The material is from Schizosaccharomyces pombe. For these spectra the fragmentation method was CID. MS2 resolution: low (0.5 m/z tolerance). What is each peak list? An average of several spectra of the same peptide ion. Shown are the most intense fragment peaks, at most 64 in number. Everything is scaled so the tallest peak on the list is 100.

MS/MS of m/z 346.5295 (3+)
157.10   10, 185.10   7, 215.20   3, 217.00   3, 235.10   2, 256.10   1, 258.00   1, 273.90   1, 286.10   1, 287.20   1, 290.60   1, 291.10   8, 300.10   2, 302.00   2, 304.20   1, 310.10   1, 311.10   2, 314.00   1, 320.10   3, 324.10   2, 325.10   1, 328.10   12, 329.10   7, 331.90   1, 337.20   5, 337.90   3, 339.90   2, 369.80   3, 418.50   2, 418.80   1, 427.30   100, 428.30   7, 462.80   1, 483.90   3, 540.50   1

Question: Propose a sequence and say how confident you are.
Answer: AIDVVLDHR
Confidence: 0.95

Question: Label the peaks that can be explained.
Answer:
157.10	a2 or y1-18
185.10	b2
320.10	y5^2
369.80	y6^2
427.30	y3 or y7^2
483.90	y8^2

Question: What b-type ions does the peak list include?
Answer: b2.

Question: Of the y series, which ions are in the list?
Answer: y5, y6 and y8.

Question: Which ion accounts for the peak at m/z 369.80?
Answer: m/z 369.80 is assigned as y6^2, that is, the last 6 residues (VVLDHR), charge 2+.